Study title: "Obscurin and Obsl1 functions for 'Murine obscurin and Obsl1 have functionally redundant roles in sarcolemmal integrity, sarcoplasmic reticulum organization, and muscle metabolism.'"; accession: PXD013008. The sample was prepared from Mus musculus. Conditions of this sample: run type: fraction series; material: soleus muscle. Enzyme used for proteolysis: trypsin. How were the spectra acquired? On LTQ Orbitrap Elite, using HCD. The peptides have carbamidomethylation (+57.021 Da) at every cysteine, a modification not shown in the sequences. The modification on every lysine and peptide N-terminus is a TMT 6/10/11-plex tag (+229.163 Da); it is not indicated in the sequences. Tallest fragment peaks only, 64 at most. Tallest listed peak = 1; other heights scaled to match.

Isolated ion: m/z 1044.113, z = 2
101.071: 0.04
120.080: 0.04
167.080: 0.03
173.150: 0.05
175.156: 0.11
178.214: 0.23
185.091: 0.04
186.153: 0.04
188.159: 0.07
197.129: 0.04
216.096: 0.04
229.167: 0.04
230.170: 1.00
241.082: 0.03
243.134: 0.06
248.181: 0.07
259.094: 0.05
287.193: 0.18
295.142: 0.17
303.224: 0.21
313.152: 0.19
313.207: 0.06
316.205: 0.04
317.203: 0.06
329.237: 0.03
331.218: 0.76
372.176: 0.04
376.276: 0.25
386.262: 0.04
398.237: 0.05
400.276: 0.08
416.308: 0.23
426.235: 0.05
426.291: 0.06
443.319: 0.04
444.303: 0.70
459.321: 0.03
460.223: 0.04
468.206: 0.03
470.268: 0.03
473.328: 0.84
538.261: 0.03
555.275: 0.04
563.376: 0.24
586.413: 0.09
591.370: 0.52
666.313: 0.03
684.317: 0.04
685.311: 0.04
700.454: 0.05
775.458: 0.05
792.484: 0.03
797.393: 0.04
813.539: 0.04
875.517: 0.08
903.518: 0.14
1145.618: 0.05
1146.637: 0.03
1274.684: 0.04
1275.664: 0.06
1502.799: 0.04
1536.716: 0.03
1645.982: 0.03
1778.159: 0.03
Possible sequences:
  TLFPSQIEELNLPK | 99%
Mods: only the fixed ones
Calculated mass: 2086.2080 Da
Explained intensity: 77%
Backbone bonds with an ion: 10 of 13
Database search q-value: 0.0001
Source protein: Serine protease inhibitor A3K (Serpina3k, P07759)
Protein's organism: Mus musculus
Residues whose order the peaks leave open: P4-S5, I7-E9
What each peak is:
101.071: 0.04 imm Q
120.080: 0.04 imm F
167.080: 0.03 internal PS-H2O
173.150: 0.05 none
175.156: 0.11 none
178.214: 0.23 none
185.091: 0.04 internal PS
186.153: 0.04 none
188.159: 0.07 none
197.129: 0.04 none
216.096: 0.04 internal SQ
229.167: 0.04 none
230.170: 1.00 intact tag
241.082: 0.03 internal EE-H2O
243.134: 0.06 internal IE
248.181: 0.07 none
259.094: 0.05 internal EE
287.193: 0.18 none
295.142: 0.17 internal PSQ-H2O
303.224: 0.21 a1
313.152: 0.19 internal PSQ
313.207: 0.06 none
316.205: 0.04 none
317.203: 0.06 none
329.237: 0.03 none
331.218: 0.76 b1
372.176: 0.04 internal IEE
376.276: 0.25 y1
386.262: 0.04 none
398.237: 0.05 none
400.276: 0.08 none
416.308: 0.23 a2
426.235: 0.05 internal PSQI
426.291: 0.06 b2-H2O
443.319: 0.04 none
444.303: 0.70 b2
459.321: 0.03 none
460.223: 0.04 none
468.206: 0.03 none
470.268: 0.03 none
473.328: 0.84 y2
538.261: 0.03 none
555.275: 0.04 internal PSQIE
563.376: 0.24 a3
586.413: 0.09 y3
591.370: 0.52 b3
666.313: 0.03 none
684.317: 0.04 internal PSQIEE
685.311: 0.04 none
700.454: 0.05 y4
775.458: 0.05 b5
792.484: 0.03 none
797.393: 0.04 none
813.539: 0.04 y5
875.517: 0.08 a6
903.518: 0.14 b6
1145.618: 0.05 none
1146.637: 0.03 none
1274.684: 0.04 b9
1275.664: 0.06 none
1502.799: 0.04 none
1536.716: 0.03 none
1645.982: 0.03 none
1778.159: 0.03 none